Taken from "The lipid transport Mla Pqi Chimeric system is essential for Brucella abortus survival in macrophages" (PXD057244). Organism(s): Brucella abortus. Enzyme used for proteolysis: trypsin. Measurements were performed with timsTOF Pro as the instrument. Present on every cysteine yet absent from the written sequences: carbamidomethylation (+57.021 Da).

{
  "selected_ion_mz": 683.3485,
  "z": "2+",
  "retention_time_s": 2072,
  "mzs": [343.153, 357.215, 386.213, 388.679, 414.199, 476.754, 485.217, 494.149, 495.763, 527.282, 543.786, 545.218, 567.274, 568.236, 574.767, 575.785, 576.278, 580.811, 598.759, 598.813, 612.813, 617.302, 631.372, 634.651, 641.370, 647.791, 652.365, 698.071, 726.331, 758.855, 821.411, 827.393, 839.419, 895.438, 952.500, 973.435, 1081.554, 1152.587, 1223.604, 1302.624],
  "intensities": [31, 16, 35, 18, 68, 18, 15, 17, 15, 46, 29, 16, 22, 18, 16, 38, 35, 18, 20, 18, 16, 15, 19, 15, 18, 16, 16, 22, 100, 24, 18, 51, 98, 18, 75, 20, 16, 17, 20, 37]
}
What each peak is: 726.331 is y6 | 839.419 is y7 | 952.500 is y8 | 476.754 is y8 2+ | 1152.587 is y10 | 414.199 is b5 | 527.282 is b6 | 821.411 is y7-H2O
Matches:
- AAAAELIETDSFK: firm, 99%
Modified residues: none; Calculated monoisotopic mass: 1364.6824 Da; Cleavages seen: 4 of 12; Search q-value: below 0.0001; Protein: RepB, replication protein RepB (BruAb2_1139, Q576C6); Location: 231-243; Organism: Brucella abortus; Neutral mass: 1364.682 Da